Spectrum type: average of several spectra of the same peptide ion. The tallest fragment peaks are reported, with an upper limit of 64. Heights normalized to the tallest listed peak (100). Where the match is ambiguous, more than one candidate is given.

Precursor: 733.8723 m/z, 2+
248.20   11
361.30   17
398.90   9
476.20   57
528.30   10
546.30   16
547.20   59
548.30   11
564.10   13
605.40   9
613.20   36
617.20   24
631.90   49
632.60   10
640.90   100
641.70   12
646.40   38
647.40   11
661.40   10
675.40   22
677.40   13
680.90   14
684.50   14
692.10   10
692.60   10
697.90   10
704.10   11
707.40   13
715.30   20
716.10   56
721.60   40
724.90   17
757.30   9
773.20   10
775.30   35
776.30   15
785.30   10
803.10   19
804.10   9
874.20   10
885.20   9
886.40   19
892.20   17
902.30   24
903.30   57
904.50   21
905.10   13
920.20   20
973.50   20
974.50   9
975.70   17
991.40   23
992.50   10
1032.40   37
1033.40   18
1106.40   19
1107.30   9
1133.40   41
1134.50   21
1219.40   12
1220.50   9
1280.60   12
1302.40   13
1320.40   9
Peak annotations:
y2 +TK	248.20
y4 +DL	476.20
y5 +A	547.20
y6 +V	646.40
y7 +E	775.30
y8 +Q	903.30
y9 +E	1032.40
y10 +T	1133.40
y11 +F	1280.60
y11^2	640.90
y12^2 +S	684.50
b5	564.10
b6 +Q	692.10
b8 +EV	920.20
b9 +A	991.40
b10 +D	1106.40
b11 +L	1219.40
b12 +T	1320.40
y7-H2O	757.30
y11-H2O^2	631.90
b8-H2O	902.30
parent-H2O^2	724.90
y5 iso1	548.30
y6 iso1	647.40
y7 iso1	776.30
b9 iso1	992.50
y9 iso1	1033.40
b10 iso1	1107.30
y10 iso1	1134.50
b11 iso1	1220.50
ID: VSFTEQEVADLTK - 99%
Mods: none
Calculated monoisotopic mass: 1465.7300 Da
Backbone bonds with an ion: 12 of 12
Species: Escherichia coli
Order taken from the database: none

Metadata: The sample derives from Escherichia coli. Peptides were fragmented with CID. Expect fragment mass errors of up to 0.5 m/z.